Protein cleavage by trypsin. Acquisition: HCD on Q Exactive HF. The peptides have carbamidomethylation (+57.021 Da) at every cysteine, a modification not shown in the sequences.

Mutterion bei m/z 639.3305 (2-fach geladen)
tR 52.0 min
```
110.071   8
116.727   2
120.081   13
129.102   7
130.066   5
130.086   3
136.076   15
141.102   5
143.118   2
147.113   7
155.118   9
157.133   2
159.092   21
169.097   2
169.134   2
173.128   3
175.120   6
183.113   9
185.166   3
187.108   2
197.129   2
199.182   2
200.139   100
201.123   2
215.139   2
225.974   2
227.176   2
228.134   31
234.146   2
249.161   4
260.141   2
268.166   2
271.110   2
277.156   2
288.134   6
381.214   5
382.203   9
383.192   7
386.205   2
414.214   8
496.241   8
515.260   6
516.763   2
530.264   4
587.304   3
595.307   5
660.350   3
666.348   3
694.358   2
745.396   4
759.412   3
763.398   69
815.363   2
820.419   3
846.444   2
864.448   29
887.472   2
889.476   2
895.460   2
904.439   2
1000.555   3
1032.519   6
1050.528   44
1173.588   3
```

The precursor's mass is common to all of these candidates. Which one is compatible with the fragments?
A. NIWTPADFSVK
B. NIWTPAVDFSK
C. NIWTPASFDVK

B = NIWTPAVDFSK.

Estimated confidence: almost certain
Peaks accounted for: 120.081 -> Imm-F; 129.102 -> y1-H2O+; 130.086 -> y1-NH3+; 141.102 -> internal-PA-CO; 147.113 -> y1+; 159.092 -> Imm-W; 169.097 -> internal-PA; 200.139 -> a2+; 228.134 -> b2+; 234.146 -> y2+; 260.141 -> internal-WT-CO; 268.166 -> internal-PAV; 288.134 -> internal-WT; 381.214 -> y3+; 382.203 -> y7++; 383.192 -> internal-PAVD; 414.214 -> b3+; 496.241 -> y4+; 515.260 -> b4+; 516.763 -> y9-H2O++; 530.264 -> internal-PAVDF; 595.307 -> y5+; 666.348 -> y6+; 745.396 -> y7-H2O+; 763.398 -> y7+; 846.444 -> y8-H2O+; 864.448 -> y8+; 1032.519 -> y9-H2O+; 1050.528 -> y9+